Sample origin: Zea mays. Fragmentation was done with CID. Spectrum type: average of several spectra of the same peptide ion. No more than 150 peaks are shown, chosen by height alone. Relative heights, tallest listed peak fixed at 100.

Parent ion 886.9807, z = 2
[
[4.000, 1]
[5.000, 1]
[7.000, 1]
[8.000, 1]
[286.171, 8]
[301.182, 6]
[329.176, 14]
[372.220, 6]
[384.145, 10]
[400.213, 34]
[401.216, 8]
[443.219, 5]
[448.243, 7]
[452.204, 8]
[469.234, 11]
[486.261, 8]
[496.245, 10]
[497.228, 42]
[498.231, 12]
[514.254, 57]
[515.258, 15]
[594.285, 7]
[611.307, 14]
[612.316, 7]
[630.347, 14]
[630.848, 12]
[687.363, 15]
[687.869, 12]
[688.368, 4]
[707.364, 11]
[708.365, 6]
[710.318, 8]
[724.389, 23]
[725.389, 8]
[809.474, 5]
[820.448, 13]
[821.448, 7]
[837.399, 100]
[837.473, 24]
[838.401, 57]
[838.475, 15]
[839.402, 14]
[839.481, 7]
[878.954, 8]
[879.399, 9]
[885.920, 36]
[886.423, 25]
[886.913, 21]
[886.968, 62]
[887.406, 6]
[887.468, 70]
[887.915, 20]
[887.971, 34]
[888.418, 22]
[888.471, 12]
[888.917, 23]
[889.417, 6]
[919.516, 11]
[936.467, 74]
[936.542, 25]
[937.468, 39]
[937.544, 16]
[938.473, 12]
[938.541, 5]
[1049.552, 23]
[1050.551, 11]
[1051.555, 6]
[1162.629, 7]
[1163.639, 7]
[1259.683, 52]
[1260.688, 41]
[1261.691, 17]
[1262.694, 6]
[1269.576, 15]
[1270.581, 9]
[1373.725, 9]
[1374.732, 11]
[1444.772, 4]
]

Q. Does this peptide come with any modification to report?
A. Nope.

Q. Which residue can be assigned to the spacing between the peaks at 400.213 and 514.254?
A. For a gap of 114.041, the match is asparagine (N), with residue mass 114.043.

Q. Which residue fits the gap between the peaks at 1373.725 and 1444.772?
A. It works out to 71.047, which fits alanine (A) (residue mass 71.037).

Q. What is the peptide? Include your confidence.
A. SGALANPLIVPEYSVSR (very strong)

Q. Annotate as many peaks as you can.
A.
- y4, 448.243
- y7, 837.399
- y8, 936.467
- y9, 1049.552
- y11, 1259.683
- y11++, 630.347
- y12, 1373.725
- y12++, 687.363
- y13, 1444.772
- b4, 329.176
- b5, 400.213
- b6, 514.254
- b7, 611.307
- b8, 724.389
- b9, 837.473
- b10, 936.542
- b12, 1162.629
- b6-H2O, 496.245
- b6-NH3, 497.228
- b7-NH3, 594.285
- b8-NH3, 707.364
- b9-NH3, 820.448
- b10-NH3, 919.516
- a4, 301.182
- a5, 372.220
- a6, 486.261
- a9, 809.474
- parent++, 886.968
- b5 iso1, 401.216
- b6-NH3 iso1, 498.231
- b6 iso1, 515.258
- b7 iso1, 612.316
- y11++ iso1, 630.848
- y12++ iso1, 687.869
- y12++ iso2, 688.368
- b8-NH3 iso1, 708.365
- b8 iso1, 725.389
- b9-NH3 iso1, 821.448
- y7 iso1, 838.401
- b9 iso1, 838.475
- y7 iso2, 839.402
- b9 iso2, 839.481
- parent++ iso1, 887.468
- parent++ iso2, 887.971
- parent++ iso3, 888.471
- y8 iso1, 937.468
- b10 iso1, 937.544
- y8 iso2, 938.473
- b10 iso2, 938.541
- y9 iso1, 1050.551
- y9 iso2, 1051.555
- b12 iso1, 1163.639
- y11 iso1, 1260.688
- y11 iso2, 1261.691
- y11 iso3, 1262.694
- y12 iso1, 1374.732